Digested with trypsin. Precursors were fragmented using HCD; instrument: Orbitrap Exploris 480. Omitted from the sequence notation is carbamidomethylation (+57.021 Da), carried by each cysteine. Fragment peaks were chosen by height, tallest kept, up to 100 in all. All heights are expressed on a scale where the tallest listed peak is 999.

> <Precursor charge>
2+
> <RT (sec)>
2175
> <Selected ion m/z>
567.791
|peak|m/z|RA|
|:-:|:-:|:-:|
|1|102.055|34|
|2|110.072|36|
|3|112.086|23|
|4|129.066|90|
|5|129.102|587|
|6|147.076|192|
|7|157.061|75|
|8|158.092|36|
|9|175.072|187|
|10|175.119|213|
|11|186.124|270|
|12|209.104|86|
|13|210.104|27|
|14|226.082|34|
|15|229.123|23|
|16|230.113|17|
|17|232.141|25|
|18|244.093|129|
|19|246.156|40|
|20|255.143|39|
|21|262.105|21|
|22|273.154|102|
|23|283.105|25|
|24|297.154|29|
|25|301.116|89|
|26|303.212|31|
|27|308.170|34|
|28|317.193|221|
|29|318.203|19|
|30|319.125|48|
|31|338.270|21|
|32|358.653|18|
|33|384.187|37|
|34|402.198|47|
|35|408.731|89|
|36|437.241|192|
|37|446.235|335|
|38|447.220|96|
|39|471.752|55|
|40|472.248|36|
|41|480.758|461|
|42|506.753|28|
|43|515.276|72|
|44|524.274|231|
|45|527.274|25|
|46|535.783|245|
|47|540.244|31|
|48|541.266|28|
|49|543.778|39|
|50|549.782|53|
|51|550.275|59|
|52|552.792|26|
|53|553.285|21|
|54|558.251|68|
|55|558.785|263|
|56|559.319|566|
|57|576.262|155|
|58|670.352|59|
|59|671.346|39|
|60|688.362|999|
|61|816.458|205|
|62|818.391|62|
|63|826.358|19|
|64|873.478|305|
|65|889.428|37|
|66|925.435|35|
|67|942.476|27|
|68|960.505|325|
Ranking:
1. SSSGKEIEAAR: very strong, 99%
Formula: C45H79N15O19
Calculated monoisotopic mass: 1133.5677 Da
Share of listed intensity explained: 77%
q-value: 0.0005
Termini: one end was not made by the enzyme
Fragment annotation:
y1	175.119
y2	246.156
y3	317.193
y4	446.235
y5	559.319
y6	688.362
y7	816.458
y7++	408.731
y8	873.478
y8++	437.241
y9	960.505
y9++	480.758
y10++	524.274
b2	175.072
b3	262.105
b4	319.125
b5	447.220
b6	576.262
b8	818.391
b9	889.428
y1-NH3	158.092
y6-H2O	670.352
y9-H2O++	471.752
y9-NH3++	472.248
b2-H2O	157.061
b3-H2O	244.093
b4-H2O	301.116
b6-H2O	558.251
a2	147.076
precursor-H2O++	558.785
int(GK)	186.124
int(SGK-H2O)	255.143
int(SGK)	273.154
int(SGKE)	402.198
immonium E	102.055
immonium R-NH3	112.086